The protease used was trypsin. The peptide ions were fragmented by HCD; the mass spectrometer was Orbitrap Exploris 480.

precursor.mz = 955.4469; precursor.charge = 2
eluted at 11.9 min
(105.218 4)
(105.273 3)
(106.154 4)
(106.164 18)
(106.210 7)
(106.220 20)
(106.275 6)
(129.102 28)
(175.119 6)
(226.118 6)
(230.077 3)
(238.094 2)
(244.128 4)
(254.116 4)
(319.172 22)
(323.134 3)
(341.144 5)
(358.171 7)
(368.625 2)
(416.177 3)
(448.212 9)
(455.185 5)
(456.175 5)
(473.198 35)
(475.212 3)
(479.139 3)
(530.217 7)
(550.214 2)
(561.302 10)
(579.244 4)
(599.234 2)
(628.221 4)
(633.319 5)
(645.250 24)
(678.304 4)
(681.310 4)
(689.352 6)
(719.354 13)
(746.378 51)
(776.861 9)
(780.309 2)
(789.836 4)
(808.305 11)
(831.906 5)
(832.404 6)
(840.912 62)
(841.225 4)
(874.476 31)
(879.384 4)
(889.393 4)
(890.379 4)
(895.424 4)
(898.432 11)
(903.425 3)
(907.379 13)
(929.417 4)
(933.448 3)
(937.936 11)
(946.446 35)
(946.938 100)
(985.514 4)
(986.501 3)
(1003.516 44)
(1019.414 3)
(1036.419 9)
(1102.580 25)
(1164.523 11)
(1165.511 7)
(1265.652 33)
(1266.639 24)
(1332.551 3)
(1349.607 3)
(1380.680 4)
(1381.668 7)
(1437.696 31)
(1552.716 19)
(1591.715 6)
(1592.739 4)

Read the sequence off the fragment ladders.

Converting the precursor at m/z 955.4469 (2+) to neutral mass gives 1908.879 Da.

Reading from the C-terminal end, the y series starts at water plus a proton (19.018):
y1 175.119: +156.101 = R
y3 319.172: +144.053 = a gap that could be G + S
y4 448.212: +129.040 = E
y5 561.302: +113.090 = L/I
y6 689.352: +128.050 = Q
y7 746.378: +57.026 = G
y8 874.476: +128.098 = K
y9 1003.516: +129.040 = E
y10 1102.580: +99.064 = V
y11 1265.652: +163.072 = Y
y12 1380.680: +115.028 = D
y13 1437.696: +57.016 = G
y14 1552.716: +115.020 = D
Subtracting the last y ion from MH+: 357.17 = residues not identified by this step

b ions in order from the N-terminus, measured from a proton (1.007):
b2 230.077: +229.070 = a gap that could be D + N
b3 358.171: +128.094 = K
b4 473.198: +115.027 = D
b5 530.217: +57.019 = G
b6 645.250: +115.033 = D
b7 808.305: +163.055 = Y
b8 907.379: +99.074 = V
b9 1036.419: +129.040 = E
b10 1164.523: +128.104 = K
b12 1349.607: +185.084 = a gap that could be A + N, or G + Q
b14 1591.715: +242.108 = a gap that could be E + L/I, or N + Q
What remains between the final b ion and the whole peptide (MH+, less water)? 300.16 = residues not identified by this step

So far the sequence reads <229.070>KDGDYVEKGQLE<144.053>R, with masses in place of the unread parts. I and L are not distinguished.

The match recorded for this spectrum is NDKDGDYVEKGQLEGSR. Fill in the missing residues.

- ND: calculated 229.070, observed 229.070
- GS: calculated 144.053, observed 144.053
Its calculated mass is 1908.881 Da, and the precursor gives 1908.879.

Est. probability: 99%
Labelled peaks:
946.938 → prec-NH3++
840.912 → y15++
746.378 → y7+
1003.516 → y9+
946.446 → prec-H2O++
473.198 → b4+
1265.652 → y11+
874.476 → y8+
1437.696 → y13+
1102.580 → y10+
645.250 → b6+
319.172 → y3+
1552.716 → y14+
719.354 → y13++
907.379 → b8+
1164.523 → b10+
898.432 → y16++
808.305 → b7+
561.302 → y5+
776.861 → y14++
448.212 → y4+
1036.419 → b9+
358.171 → b3+
530.217 → b5+
689.352 → y6+
1591.715 → b14+
832.404 → y15-NH3++
175.119 → y1+
341.144 → b3-NH3+
633.319 → y11++
455.185 → b4-H2O+
456.175 → b4-NH3+
831.906 → y15-H2O++
244.128 → internal DK
628.221 → b6-NH3+
1380.680 → y12+
985.514 → y9-H2O+
879.384 → a8+
230.077 → b2+
1019.414 → b9-NH3+
1349.607 → b12+
416.177 → internal DKDG
1332.551 → b12-NH3+
986.501 → y9-NH3+